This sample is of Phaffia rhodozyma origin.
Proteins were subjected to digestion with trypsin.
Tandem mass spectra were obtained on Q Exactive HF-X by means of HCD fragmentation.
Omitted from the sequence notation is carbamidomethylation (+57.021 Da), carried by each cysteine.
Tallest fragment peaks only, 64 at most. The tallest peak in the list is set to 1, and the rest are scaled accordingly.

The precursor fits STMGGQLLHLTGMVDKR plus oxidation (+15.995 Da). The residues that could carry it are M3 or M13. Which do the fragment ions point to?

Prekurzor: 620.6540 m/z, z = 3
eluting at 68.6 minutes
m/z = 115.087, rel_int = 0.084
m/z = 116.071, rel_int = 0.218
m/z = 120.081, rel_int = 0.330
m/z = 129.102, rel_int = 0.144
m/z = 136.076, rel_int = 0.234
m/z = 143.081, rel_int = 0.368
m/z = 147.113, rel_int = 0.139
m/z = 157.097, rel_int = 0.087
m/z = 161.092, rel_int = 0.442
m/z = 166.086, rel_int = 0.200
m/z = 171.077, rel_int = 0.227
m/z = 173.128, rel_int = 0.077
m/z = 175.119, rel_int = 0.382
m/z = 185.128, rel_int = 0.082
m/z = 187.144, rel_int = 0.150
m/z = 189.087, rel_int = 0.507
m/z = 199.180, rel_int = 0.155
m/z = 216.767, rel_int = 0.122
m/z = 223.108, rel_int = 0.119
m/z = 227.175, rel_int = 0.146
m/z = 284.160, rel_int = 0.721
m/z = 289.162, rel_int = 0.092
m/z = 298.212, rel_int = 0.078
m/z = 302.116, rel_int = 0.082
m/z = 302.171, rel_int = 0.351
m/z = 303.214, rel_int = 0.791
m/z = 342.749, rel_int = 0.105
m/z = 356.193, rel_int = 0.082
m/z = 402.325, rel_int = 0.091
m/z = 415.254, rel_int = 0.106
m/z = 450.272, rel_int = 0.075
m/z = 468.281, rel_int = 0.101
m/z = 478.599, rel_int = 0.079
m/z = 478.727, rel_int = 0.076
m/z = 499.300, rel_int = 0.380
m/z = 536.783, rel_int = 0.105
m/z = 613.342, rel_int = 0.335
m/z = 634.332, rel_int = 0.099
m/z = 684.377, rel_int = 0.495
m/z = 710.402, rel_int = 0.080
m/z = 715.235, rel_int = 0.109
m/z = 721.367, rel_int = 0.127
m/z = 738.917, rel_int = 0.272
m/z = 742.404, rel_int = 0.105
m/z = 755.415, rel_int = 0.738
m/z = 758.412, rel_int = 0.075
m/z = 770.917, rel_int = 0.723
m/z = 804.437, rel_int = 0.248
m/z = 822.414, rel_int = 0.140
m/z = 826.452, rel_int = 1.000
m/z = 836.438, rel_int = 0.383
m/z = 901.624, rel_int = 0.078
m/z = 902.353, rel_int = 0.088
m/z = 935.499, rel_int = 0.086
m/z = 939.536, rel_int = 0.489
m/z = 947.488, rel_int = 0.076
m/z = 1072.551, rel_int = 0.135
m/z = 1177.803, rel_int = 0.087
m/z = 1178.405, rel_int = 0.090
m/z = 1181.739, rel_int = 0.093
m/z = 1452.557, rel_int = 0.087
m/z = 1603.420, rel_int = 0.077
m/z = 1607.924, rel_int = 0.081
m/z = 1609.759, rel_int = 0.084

The evidence from y14 2+ at 770.917, y7 at 822.414 and y9 at 1072.551 fits M13 and not M3. The residue carrying it is M13: STMGGQLLHLTGM(+15.99)VDKR.

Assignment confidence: 99%
Interpreted peaks: 175.119 (y1) | 303.214 (y2) | 721.367 (y6) | 822.414 (y7) | 935.499 (y8) | 1072.551 (y9) | 536.783 (y9 2+) | 742.404 (y13 2+) | 770.917 (y14 2+) | 836.438 (y15 2+) | 189.087 (b2) | 499.300 (y4-H2O) | 758.412 (y7-CH4SO) | 710.402 (y13-CH4SO 2+) | 738.917 (y14-CH4SO 2+) | 804.437 (y15-CH4SO 2+) | 171.077 (b2-H2O) | 302.116 (b3-H2O) | 161.092 (a2) | 356.193 (internal-GGQL)